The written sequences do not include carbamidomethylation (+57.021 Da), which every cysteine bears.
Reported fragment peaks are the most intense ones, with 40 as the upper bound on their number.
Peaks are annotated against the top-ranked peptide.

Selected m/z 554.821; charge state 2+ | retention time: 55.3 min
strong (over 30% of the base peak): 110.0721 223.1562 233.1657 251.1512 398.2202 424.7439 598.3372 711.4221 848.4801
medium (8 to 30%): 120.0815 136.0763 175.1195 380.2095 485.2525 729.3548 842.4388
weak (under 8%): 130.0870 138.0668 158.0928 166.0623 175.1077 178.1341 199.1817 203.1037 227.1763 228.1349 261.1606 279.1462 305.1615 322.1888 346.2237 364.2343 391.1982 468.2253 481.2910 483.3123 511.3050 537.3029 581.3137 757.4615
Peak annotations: y1 175.1195 | y2 322.1888 | y3 485.2525 | y4 598.3372 | y5 711.4221 | y6 848.4801 | y6^2+ 424.7439 | y7^2+ 481.2910 | b2 261.1606 | b3 398.2202 | b4 511.3050 | y1-NH3 158.0928 | y2-NH3 305.1615 | y3-NH3 468.2253 | y4-NH3 581.3137 | b3-H2O 380.2095 | a2 233.1657 | a4 483.3123 | IL-CO internal 199.1817 | IH-CO internal 223.1562 | IL internal 227.1763 | IH internal 251.1512 | IHI internal 364.2343 | Imm-H 110.0721 | Imm-F 120.0815 | Imm-Y 136.0763
Proposed peptide: FIHILYFR (0.99)
Elemental formula: C57H81N13O10
Explained intensity: 90%
Bonds covered: 7 of 7
Taxon: Homo sapiens
Neutral mass: 1107.627 Da
Stretches of unproven order: none

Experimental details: Taxon: Homo sapiens. The peptide ions were fragmented by HCD.